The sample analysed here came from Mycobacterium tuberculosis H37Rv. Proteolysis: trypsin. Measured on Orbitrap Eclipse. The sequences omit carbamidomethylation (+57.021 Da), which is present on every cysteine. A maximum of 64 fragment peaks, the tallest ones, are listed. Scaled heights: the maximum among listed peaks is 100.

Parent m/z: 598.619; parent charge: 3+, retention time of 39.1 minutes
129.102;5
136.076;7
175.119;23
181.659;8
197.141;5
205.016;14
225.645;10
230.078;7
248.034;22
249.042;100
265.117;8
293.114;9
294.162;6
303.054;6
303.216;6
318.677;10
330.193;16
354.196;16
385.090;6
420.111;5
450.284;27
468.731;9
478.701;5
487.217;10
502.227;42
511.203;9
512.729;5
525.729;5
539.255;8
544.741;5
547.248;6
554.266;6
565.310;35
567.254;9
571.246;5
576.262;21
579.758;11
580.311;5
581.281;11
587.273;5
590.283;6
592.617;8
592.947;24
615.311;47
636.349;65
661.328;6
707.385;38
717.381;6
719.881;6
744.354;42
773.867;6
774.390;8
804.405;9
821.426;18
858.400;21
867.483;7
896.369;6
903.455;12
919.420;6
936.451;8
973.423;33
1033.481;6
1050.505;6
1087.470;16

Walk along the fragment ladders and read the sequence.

Precursor: m/z 598.619; charge: 3+; neutral mass: 1792.835 Da.

Starting from water plus a proton (19.018), the y series reads from the C-terminus:
y1 175.119: +156.101 = R
y2 303.216: +128.097 = K
y3 450.284: +147.068 = F
y4 565.310: +115.026 = D
y5 636.349: +71.039 = A
y6 707.385: +71.036 = A
y7 821.426: +114.041 = N
y8 936.451: +115.025 = D
y9 1050.505: +114.054 = N
Remainder from the last y ion to MH+: 743.34 = a gap of unknown composition

b series, N-terminal residue first, counted from a proton (1.007):
b 502.227: +501.220 = a gap of unknown composition
b 615.311: +113.084 = L/I
b 744.354: +129.043 = E
b 858.400: +114.046 = N
b 973.423: +115.023 = D
b 1087.470: +114.047 = N

These singly charged ions give only part of the sequence: <501.220>LENDNAADFKR. L stands for leucine or isoleucine, which have the same mass.

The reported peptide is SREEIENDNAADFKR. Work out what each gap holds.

SREE accounts for the 501.220 gap (calc. 501.218).
Peptide mass: 1792.834 Da (calculated).

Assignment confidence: confident
Assignments: 175.119 = y1, 303.216 = y2, 450.284 = y3, 225.645 = y3++, 565.310 = y4, 636.349 = y5, 318.677 = y5++, 707.385 = y6, 354.196 = y6++, 821.426 = y7, 936.451 = y8, 468.731 = y8++, 1050.505 = y9, 502.227 = b4, 615.311 = b5, 744.354 = b6, 858.400 = b7, 973.423 = b8, 487.217 = b8++, 1087.470 = b9, 579.758 = b10++, 804.405 = y7-NH3, 919.420 = y8-NH3, 1033.481 = y9-NH3, 478.701 = b8-NH3++, 571.246 = b10-NH3++, 592.617 = precursor-H2O+++, 592.947 = precursor-NH3+++, 230.078 = int(ND)